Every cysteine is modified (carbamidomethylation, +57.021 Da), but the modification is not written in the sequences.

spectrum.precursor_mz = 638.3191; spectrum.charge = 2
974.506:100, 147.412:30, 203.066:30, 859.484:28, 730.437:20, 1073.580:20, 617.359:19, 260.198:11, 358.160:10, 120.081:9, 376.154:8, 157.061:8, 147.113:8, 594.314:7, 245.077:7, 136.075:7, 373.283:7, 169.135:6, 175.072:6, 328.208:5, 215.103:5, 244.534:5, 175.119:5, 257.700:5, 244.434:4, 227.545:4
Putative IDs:
- SDVDELN(deam)ELLK, 0.95
Intensity explained: 72%; Cleavages seen: 8 of 10; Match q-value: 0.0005; Organism: Trichoplusia ni; Observed mass: 1274.624 Da
Matched peaks:
147.113,y1 +K
260.198,y2 +L
373.283,y3 +L
617.359,y5 +N(deam)E
730.437,y6 +L
859.484,y7 +E
974.506,y8 +D
1073.580,y9 +V
203.066,b2 +SD
175.072,a2
215.103,internal DV
245.077,internal DE
358.160,internal DEL

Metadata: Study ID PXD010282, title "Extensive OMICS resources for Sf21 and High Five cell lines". Species in the dataset: Spodoptera frugiperda and Trichoplusia ni. Recorded for this sample: strain: High Five; material: cells; extract: tryptic peptides, high pH reversed-phase prefractionated; method: MaxQuant Andromeda peak list, HCD FTMS. The digest was prepared with trypsin. Charge deconvolution was applied to those fragments whose charge was readable.